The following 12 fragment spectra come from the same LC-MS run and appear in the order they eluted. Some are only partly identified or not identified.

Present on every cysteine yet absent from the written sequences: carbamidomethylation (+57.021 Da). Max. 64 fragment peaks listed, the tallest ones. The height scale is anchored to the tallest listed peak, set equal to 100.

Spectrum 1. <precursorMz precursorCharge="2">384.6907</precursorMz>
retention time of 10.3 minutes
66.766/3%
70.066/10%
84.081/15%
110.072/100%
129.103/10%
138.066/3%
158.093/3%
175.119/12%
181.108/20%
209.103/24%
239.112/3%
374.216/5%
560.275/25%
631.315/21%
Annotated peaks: 110.072 is imm H | 560.275 is y5+ | 209.103 is b2+ | 631.315 is y6+ | 181.108 is a2+ | 175.119 is y1+ | 374.216 is y3+ | 158.093 is y1-NH3+
Shortlist:
* HAADQAR, probability 98%

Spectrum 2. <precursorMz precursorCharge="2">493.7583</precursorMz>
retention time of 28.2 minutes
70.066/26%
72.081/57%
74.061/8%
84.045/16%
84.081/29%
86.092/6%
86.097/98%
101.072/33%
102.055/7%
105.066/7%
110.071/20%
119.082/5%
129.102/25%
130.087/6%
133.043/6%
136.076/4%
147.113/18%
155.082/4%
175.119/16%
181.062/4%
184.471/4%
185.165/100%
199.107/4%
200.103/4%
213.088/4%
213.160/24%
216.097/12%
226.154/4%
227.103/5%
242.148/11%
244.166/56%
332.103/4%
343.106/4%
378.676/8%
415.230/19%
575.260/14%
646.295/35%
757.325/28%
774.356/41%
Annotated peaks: 185.165 is a2+ | 86.097 is imm L/I | 72.081 is imm V | 244.166 is y2+ | 774.356 is y7+ | 646.295 is y6+ | 101.072 is imm Q | 84.081 is imm K-NH3 | 757.325 is y7-NH3+ | 70.066 is imm P | 129.102 is y1-H2O+ | 213.160 is b2+ | 415.230 is y4+ | 147.113 is y1+ | 84.045 is imm Q-NH3 | 575.260 is y5+ | 242.148 is int(IQ) | 133.043 is imm C(cam) | 130.087 is y1-NH3+ | 226.154 is y2-H2O+ | 332.103 is int(CGN) | 200.103 is int(QA)
Shortlist:
* VIQACGNPK, probability 99%

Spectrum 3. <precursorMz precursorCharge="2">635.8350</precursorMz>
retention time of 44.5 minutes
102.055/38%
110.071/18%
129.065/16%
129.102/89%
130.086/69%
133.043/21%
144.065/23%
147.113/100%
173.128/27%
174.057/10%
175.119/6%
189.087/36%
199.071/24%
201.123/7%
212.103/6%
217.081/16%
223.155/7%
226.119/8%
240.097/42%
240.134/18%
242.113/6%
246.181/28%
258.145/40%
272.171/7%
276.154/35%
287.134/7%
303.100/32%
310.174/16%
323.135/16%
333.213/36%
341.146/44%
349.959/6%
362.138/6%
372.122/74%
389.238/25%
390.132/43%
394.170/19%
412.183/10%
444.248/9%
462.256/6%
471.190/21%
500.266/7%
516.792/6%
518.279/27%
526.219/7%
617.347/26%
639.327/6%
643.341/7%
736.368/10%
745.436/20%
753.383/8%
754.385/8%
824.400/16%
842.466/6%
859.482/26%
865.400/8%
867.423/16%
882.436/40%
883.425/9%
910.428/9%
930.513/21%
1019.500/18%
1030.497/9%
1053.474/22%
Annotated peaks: 147.113 is y1+ | 129.102 is y1-H2O+ | 130.086 is y1-NH3+ | 341.146 is b3+ | 240.097 is b2+ | 258.145 is y2-H2O+ | 882.436 is b8+ | 102.055 is imm E | 276.154 is y2+ | 518.279 is y4+ | 617.347 is y5+ | 859.482 is y7+ | 389.238 is y3+ | 930.513 is y8+ | 745.436 is y6+ | 394.170 is b4-H2O+ | 323.135 is b3-H2O+ | 736.368 is b7-NH3+ | 412.183 is b4+ | 753.383 is b7+ | 865.400 is b8-NH3+ | 287.134 is int(TAN) | 526.219 is b5+ | 500.266 is y4-H2O+ | 212.103 is a2+ | 842.466 is y7-NH3+
Shortlist:
* (pyro)-QQTANKVEIEK, probability 99%

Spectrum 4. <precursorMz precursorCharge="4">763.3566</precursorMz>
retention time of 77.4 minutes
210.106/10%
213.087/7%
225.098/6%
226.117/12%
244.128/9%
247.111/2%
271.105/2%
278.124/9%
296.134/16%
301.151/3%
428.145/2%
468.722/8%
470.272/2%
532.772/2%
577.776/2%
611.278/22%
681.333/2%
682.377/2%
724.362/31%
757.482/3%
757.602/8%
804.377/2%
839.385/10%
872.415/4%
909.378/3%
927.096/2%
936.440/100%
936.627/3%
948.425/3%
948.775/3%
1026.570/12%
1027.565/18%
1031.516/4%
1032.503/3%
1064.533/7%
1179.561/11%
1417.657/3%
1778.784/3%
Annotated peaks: 936.440 is y8+ | 724.362 is y6+ | 611.278 is y5+ | 296.134 is b3+ | 1179.561 is y10+ | 839.385 is y7+ | 244.128 is int(DK) | 278.124 is b3-H2O+ | 468.722 is y8++ | 1064.533 is y9+ | 213.087 is int(PD) | 225.098 is int(HS) | 532.772 is y9++ | 247.111 is int(M(ox)V)
Shortlist:
* AHSTVETERLDQEEM(ox)VDKPDIGSYER, probability 90%

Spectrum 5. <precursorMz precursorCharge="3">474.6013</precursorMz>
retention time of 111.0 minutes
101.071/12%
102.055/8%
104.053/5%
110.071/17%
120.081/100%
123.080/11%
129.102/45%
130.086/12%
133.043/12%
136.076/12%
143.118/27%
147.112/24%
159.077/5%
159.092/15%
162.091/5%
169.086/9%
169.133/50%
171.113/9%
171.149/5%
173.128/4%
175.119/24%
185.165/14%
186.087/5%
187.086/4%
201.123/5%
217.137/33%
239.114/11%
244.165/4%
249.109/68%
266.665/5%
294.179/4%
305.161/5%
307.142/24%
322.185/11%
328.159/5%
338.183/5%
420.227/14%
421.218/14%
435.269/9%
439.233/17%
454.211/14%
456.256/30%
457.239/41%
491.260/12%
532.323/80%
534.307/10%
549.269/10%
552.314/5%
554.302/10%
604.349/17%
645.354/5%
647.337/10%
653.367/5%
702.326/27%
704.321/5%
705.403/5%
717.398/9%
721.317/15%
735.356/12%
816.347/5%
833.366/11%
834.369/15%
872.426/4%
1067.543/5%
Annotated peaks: 120.081 is imm F | 532.323 is y4+ | 175.119 is y1+ | 604.349 is b6+ | 101.071 is imm Q | 491.260 is b5+ | 322.185 is y2+ | 717.398 is y6+ | 435.269 is y3+ | 705.403 is b7+ | 266.665 is y4++ | 305.161 is y2-NH3+
Shortlist:
* KGGFTLTGQPIFR, probability 99%
Probably co-isolated: SLHTLFGDELCK, 3+, precursor 473.90. Ions: 147.112 is y1+ | 201.123 is b2+ | 307.142 is y2+ | 338.183 is b3+ | 420.227 is y3+ | 439.233 is b4+ | 549.269 is y4+ | 552.314 is b5+ | 721.317 is y6+

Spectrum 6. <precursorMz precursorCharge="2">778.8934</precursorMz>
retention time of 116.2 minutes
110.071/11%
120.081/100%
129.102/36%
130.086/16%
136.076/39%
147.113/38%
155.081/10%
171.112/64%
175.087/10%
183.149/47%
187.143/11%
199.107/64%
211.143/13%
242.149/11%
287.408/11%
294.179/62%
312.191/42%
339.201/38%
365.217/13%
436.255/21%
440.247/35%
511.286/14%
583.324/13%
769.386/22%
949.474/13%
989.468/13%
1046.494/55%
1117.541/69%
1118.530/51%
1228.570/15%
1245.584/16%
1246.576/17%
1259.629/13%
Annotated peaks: 120.081 is imm F | 1117.541 is y11+ | 199.107 is b2+ | 171.112 is a2+ | 294.179 is y2+ | 1046.494 is y10+ | 183.149 is int(PI-CO) | 312.191 is b3+ | 136.076 is imm Y | 147.113 is y1+ | 339.201 is int(PIQ) | 129.102 is y1-H2O+ | 440.247 is b4+ | 769.386 is y7+ | 436.255 is y4+ | 1246.576 is b13-NH3+ | 1245.584 is y12+ | 130.086 is y1-NH3+ | 1228.570 is y12-NH3+ | 511.286 is b5+ | 989.468 is y9+ | 583.324 is y5+ | 211.143 is int(PI) | 365.217 is y3+ | 242.149 is int(IQ)
Shortlist:
* TPIQAGGYGEFAAFK, probability 99%

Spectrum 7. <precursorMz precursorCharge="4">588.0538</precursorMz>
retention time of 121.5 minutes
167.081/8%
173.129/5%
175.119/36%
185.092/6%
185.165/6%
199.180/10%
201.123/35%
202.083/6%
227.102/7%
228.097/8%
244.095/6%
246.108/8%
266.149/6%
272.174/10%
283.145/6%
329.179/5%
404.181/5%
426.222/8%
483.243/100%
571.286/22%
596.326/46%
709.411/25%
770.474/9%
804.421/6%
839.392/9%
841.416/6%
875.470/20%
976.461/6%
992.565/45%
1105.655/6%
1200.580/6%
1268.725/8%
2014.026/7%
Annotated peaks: 483.243 is y5+ | 596.326 is y6+ | 992.565 is y10+ | 175.119 is y1+ | 709.411 is y7+ | 167.081 is int(PS-H2O) | 426.222 is y4+ | 246.108 is b3+ | 1268.725 is y12+ | 228.097 is b3-H2O+ | 244.095 is int(NE) | 185.092 is int(PS) | 1105.655 is y11+
Shortlist:
* SASAEAANEIHYIPSVLIGGHGR, probability 90%

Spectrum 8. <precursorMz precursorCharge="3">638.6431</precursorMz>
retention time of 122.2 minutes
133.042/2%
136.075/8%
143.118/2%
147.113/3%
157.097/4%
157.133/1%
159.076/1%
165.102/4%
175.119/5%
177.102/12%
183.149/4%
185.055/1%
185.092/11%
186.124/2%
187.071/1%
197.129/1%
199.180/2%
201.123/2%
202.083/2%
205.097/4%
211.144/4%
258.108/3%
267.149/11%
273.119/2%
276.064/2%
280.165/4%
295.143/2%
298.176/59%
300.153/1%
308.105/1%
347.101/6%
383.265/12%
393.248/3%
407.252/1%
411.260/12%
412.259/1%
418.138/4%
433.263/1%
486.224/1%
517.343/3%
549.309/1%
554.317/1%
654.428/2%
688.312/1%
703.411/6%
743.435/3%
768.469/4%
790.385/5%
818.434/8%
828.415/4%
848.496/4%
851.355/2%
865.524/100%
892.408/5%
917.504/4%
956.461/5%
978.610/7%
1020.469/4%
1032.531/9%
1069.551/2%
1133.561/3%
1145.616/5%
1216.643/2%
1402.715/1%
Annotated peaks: 177.102 is a2+ | 1032.531 is y9+ | 818.434 is y7+ | 703.411 is y6+ | 1145.616 is y10+ | 205.097 is b2+ | 917.504 is y8+ | 147.113 is y1+ | 517.343 is y4+ | 1216.643 is y11+ | 133.042 is imm C(cam) | 1402.715 is y13+
Shortlist:
* GFFCDAALDVDGETLRK, probability 90%

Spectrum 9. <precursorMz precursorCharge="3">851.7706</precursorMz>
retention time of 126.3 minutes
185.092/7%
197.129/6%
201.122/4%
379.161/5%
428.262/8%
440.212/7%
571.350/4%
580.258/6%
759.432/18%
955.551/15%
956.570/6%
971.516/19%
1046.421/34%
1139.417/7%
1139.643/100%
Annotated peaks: 1139.643 is y11+ | 1046.421 is b10+ | 759.432 is y7+ | 955.551 is y9+ | 185.092 is int(PS) | 197.129 is int(PV) | 571.350 is y5+ | 201.122 is int(VT)
Shortlist:
* EPTSVSDSENIAAIPSPVTSPVLSR, probability 60%
* something else, probability 40%

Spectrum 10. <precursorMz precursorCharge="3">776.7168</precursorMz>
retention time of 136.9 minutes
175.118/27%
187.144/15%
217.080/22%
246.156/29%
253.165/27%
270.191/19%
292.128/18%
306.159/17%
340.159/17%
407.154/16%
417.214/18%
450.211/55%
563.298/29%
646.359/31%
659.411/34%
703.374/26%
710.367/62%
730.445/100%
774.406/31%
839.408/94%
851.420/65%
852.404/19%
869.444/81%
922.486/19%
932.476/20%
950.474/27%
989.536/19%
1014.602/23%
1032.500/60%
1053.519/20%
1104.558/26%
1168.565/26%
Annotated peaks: 839.408 is y7+ | 869.444 is b8+ | 851.420 is b8-H2O+ | 710.367 is y6+ | 1032.500 is b9+ | 450.211 is y4+ | 563.298 is y5+ | 175.118 is y1+ | 253.165 is b2-NH3+ | 1168.565 is y10+ | 1104.558 is y10-CH4SO+ | 217.080 is int(DT) | 1053.519 is y9+ | 270.191 is b2+ | 989.536 is y9-CH4SO+ | 852.404 is b8-NH3+ | 292.128 is int(YQ) | 407.154 is int(YQD)
Shortlist:
* LRPDVNSSYQDTLEFLM(ox)AGR, probability 99%

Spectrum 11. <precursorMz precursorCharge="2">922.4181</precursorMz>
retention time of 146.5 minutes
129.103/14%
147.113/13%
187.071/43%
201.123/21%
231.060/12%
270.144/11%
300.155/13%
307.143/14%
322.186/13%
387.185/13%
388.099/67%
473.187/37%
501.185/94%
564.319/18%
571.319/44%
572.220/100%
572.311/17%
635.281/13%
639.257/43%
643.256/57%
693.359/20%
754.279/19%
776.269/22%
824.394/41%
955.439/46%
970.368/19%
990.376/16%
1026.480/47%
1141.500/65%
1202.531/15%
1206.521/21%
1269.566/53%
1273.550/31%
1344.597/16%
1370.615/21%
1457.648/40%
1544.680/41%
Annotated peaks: 1141.500 is y9+ | 1269.566 is y10+ | 1026.480 is y8+ | 955.439 is y7+ | 187.071 is b2+ | 1544.680 is y13+ | 824.394 is y6+ | 1457.648 is y12+ | 201.123 is int(IS) | 1370.615 is y11+ | 693.359 is y5+ | 564.319 is y4+ | 635.281 is y10++ | 322.186 is y2+ | 387.185 is b4+ | 300.155 is b3+
Shortlist:
* GEISSTQDAMMEEIFR, probability 99%

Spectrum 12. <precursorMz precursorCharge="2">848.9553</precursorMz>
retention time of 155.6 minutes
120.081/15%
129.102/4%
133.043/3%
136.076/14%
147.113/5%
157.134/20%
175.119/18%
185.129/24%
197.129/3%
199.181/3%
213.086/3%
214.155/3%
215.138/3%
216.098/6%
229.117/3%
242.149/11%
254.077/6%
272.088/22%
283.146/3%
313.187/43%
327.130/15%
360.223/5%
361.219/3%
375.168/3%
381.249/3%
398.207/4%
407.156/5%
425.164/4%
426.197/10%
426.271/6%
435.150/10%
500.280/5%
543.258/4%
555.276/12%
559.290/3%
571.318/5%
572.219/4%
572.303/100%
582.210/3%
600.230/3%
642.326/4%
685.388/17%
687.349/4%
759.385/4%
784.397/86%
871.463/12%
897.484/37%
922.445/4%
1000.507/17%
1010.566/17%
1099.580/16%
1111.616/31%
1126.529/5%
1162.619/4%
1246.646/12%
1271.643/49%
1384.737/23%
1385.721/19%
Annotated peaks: 784.397 is y6+ | 1271.643 is y10+ | 313.187 is b3+ | 897.484 is y7+ | 1111.616 is y9+ | 185.129 is b2+ | 1384.737 is y11+ | 157.134 is a2+ | 175.119 is y1+ | 1010.566 is b9+ | 136.076 is imm Y | 242.149 is int(LQ) | 426.271 is b4+ | 687.349 is b6+ | 197.129 is int(TL-H2O) | 361.219 is y3+ | 215.138 is int(TL) | 375.168 is int(LCT) | 133.043 is imm C(cam) | 214.155 is int(LQ-CO)
Shortlist:
* ALQLCTLLPYYSVR, probability 99%

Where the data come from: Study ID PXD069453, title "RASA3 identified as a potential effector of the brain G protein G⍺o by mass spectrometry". organism=Mus musculus. Protease: trypsin. Instrument for these spectra: Q Exactive Plus.